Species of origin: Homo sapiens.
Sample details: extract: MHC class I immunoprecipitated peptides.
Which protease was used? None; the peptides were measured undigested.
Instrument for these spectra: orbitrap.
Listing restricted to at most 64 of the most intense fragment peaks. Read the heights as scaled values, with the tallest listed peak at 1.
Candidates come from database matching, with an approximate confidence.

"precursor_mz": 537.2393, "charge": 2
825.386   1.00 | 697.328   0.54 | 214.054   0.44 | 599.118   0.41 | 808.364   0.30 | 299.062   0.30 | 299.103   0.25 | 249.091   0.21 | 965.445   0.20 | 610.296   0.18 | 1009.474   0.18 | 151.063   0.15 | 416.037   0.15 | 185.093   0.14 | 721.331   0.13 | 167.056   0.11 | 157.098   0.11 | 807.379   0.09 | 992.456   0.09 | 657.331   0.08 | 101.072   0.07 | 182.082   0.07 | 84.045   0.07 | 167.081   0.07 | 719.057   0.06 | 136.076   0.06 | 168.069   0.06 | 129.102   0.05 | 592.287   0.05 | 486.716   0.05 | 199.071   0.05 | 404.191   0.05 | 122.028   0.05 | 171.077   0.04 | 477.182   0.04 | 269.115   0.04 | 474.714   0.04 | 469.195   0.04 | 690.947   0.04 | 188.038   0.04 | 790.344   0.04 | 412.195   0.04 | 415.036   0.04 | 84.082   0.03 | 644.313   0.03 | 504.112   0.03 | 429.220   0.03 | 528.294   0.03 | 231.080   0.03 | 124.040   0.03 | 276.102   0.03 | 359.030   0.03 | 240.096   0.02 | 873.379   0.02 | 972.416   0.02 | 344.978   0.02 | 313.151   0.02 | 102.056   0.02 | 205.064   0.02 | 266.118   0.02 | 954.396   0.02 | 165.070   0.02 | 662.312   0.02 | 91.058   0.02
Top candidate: TM[+15.9949]QSGRQSY (99%)
Chemical formula: C42H68N14O17S
Share of listed intensity explained: 45%
Source protein: Zinc finger protein 410 (ZNF410, Q86VK4)
Protein positions: 446-454
Protein's organism: Homo sapiens
Precursor neutral mass: 1072.464 Da
Fragment assignments:
| m/z | ion |
|---|---|
| 825.386 | y7 |
| 697.328 | y6 |
| 808.364 | y7-NH3 |
| 249.091 | b2 |
| 610.296 | y5 |
| 185.093 | b2-CH4SO |
| 807.379 | y7-H2O |
| 101.072 | immonium Q |
| 182.082 | y1 |
| 84.045 | immonium Q-NH3 |
| 136.076 | immonium Y |
| 592.287 | y5-H2O |
| 486.716 | y8^2 |
| 404.191 | y7-H2O^2 |
| 269.115 | y2 |
| 429.220 | int QSGR |
| 231.080 | b2-H2O |
| 276.102 | int M[+15.9949]Q |
| 972.416 | y8 |
| 313.151 | b3-CH4SO |